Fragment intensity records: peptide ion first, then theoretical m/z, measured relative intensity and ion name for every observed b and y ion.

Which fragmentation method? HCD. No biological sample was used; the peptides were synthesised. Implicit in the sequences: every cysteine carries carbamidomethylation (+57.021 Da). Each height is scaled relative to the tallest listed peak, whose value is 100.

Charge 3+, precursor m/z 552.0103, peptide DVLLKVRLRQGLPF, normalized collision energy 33
'166.086','2' "y(1)";
'215.103','20' "b(2)";
'263.139','19' "y(2)";
'328.187','6' "b(3)";
'376.223','1' "y(3)";
'412.771','1' "b(7)++";
'441.271','1' "b(4)";
'493.798','1' "y(8)++";
'543.333','5' "y(9)++";
'547.364','1' "b(9)++";
'607.380','24' "y(10)++";
'611.393','1' "b(10)++";
'639.904','3' "b(11)++";
'663.922','53' "y(11)++";
'696.446','19' "b(12)++";
'717.404','1' "y(6)";
'720.464','100' "y(12)++";
'769.998','1' "y(13)++";
'830.488','1' "y(7)"

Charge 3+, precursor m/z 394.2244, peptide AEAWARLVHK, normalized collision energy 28
'147.113','17' "y(1)";
'201.087','27' "b(2)";
'272.124','2' "b(3)";
'284.172','8' "y(2)";
'362.235','5' "y(6)++";
'455.275','16' "y(7)++";
'490.793','100' "y(8)++";
'555.314','39' "y(9)++";
'723.462','5' "y(6)";
'909.542','1' "y(7)"

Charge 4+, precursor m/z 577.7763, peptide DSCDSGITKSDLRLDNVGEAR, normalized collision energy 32
'175.119','5' "y(1)";
'203.066','12' "b(2)";
'246.156','26' "y(2)";
'363.097','6' "b(3)";
'375.199','2' "y(3)";
'432.220','12' "y(4)";
'491.599','5' "y(13)+++";
'515.275','3' "y(9)++";
'525.281','4' "y(14)+++";
'531.289','2' "y(5)";
'571.817','100' "y(10)++";
'581.983','6' "y(16)+++";
'610.994','18' "y(17)+++";
'629.331','6' "y(11)++";
'645.331','10' "y(6)";
'649.336','43' "y(18)+++";
'672.847','30' "y(12)++";
'702.680','37' "y(19)+++";
'731.690','3' "y(20)+++";
'736.894','18' "y(13)++";
'760.358','3' "y(7)";
'787.418','24' "y(14)++";
'843.960','2' "y(15)++";
'872.471','7' "y(16)++";
'915.987','8' "y(17)++";
'964.404','3' "b(9)";
'973.500','2' "y(18)++"